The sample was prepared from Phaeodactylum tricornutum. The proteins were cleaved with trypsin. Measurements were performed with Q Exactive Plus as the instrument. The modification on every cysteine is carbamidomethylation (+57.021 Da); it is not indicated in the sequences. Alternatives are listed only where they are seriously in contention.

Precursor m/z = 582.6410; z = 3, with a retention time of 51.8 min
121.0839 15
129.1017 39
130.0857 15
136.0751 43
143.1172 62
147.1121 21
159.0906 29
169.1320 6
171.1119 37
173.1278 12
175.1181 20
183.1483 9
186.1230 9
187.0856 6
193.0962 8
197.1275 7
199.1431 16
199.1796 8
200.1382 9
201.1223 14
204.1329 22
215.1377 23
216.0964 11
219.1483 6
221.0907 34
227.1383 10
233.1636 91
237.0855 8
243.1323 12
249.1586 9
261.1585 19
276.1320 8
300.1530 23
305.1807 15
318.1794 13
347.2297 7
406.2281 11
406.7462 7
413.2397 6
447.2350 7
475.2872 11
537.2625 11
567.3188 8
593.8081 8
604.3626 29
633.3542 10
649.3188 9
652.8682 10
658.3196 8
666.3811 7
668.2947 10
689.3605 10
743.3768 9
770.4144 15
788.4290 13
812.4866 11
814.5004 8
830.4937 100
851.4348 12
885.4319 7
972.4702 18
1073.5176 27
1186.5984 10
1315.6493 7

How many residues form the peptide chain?
Its length is 16 residues.

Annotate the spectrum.
y1-H2O at 129.1017, y1-NH3 at 130.0857, y1 at 147.1121, y2-H2O at 186.1230, y2 at 204.1329, a2 at 233.1636, b2 at 261.1585, internal GIE at 300.1530, y3 at 305.1807, b3 at 318.1794, y4 at 406.2281, internal LGIE at 413.2397, y10 2+ at 537.2625, y11 2+ at 593.8081, y6 at 633.3542, y12-H2O 2+ at 649.3188, y12 2+ at 658.3196, y14 2+ at 743.3768, y7 at 770.4144, y8 at 885.4319, y9 at 972.4702, y10 at 1073.5176, y11 at 1186.5984, y12 at 1315.6493

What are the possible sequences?
FLGIELTSDHNLTTGK, very strong

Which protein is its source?
CTP synthase (glutamine hydrolyzing) (PTTT1_LOCUS34962, A0A8J9S9G7), residues 77 to 92.

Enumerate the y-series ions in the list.
y1, y2, y3, y4, y6, y7, y8, y9, y10, y11, y12 and y14.